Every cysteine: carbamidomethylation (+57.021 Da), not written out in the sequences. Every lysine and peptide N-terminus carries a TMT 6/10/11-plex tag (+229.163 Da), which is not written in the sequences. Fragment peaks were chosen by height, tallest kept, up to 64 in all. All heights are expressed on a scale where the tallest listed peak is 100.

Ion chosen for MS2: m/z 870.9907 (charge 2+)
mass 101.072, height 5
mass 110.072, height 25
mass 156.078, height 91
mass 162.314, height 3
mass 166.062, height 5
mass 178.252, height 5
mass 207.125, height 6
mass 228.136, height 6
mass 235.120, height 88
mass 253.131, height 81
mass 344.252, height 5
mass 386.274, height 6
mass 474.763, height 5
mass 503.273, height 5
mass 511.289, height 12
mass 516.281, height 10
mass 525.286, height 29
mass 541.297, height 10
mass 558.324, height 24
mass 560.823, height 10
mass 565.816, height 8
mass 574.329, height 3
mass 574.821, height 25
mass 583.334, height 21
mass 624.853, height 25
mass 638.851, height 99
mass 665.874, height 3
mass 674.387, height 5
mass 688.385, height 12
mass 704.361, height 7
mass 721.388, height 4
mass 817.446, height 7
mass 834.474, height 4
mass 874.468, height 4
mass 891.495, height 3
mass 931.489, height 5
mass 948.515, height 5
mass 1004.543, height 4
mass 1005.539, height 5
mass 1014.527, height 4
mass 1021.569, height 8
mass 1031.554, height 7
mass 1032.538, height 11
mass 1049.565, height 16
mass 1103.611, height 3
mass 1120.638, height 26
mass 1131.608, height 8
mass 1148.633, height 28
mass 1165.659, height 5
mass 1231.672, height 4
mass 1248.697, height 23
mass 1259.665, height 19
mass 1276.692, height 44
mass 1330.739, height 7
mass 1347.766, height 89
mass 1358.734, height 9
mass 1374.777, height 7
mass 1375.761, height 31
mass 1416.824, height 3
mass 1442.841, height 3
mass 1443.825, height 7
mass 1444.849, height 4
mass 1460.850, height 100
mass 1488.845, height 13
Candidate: RGDYLGGTVQVIPH
Assignment confidence: confident, 99%
Mods: only the fixed ones; Elemental formula: C75[13C]4H126N21[15N]O22; Explained intensity: 86%; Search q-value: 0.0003; Protein: CTP synthase (pyrG, Q24MK9); Position in protein: 104-117; Termini: one end was not made by the enzyme
Peak labels:
ion	m/z
y1	156.078
y2	253.131
b1	386.274
b3	558.324
b4	721.388
b5	834.474
b6	891.495
b7	948.515
b7(2+)	474.763
b8	1049.565
b8(2+)	525.286
b9	1148.633
b9(2+)	574.821
b10	1276.692
b10(2+)	638.851
b11	1375.761
b11(2+)	688.385
b12	1488.845
y2-H2O	235.120
b3-NH3	541.297
b4-NH3	704.361
b5-NH3	817.446
b6-NH3	874.468
b7-NH3	931.489
b8-H2O	1031.554
b8-NH3	1032.538
b8-H2O(2+)	516.281
b9-NH3	1131.608
b9-H2O(2+)	565.816
b10-NH3	1259.665
b11-NH3	1358.734
a8	1021.569
a9	1120.638
a10	1248.697
a11	1347.766
a12	1460.850
internal VQ	228.136
imm. Q	101.072
imm. H	110.072

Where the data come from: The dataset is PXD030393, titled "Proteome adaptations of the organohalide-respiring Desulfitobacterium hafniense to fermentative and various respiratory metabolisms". The biological source of the sample is Desulfitobacterium hafniense DCB-2. Sample conditions: strain: DCB-2; material: cells; extract: OFF-Gel peptide fraction; fraction: 10. The sample was digested using trypsin. Instrument = Orbitrap Fusion Lumos; fragmentation = HCD.